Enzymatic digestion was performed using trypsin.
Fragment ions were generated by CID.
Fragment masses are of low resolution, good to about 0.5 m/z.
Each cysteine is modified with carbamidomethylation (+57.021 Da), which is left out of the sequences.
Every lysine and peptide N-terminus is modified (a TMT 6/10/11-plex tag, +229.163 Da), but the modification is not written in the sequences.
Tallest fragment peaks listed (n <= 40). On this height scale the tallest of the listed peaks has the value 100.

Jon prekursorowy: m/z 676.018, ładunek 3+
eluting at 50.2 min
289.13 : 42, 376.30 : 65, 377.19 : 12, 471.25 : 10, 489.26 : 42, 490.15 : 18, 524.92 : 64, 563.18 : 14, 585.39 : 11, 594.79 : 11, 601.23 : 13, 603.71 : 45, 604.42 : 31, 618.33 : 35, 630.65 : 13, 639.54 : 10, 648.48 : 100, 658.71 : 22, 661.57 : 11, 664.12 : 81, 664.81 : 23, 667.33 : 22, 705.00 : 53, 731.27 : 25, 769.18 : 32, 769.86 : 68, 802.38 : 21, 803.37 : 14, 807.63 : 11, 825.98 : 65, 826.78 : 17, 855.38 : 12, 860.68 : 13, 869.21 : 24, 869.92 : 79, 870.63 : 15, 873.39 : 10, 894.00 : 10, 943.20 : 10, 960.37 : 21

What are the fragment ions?
648.48 -> b13++, 869.92 -> b17++, 769.86 -> b15++, 376.30 -> y3, 825.98 -> b16++, 524.92 -> b10-H2O++, 705.00 -> b14++, 603.71 -> b12-H2O++, 489.26 -> y4, 289.13 -> y2, 618.33 -> y5, 731.27 -> y6, 802.38 -> y7, 960.37 -> y9, 490.15 -> y4 isotope, 870.63 -> y18++, 803.37 -> y7 isotope, 601.23 -> y5-NH3 or y12-H2O++, 855.38 -> y8-H2O, 377.19 -> y3 isotope, 873.39 -> y8, 471.25 -> y4-H2O, 639.54 -> b13-H2O++

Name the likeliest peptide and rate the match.
GAASFGSSTASAALELSNR (prob. 99%)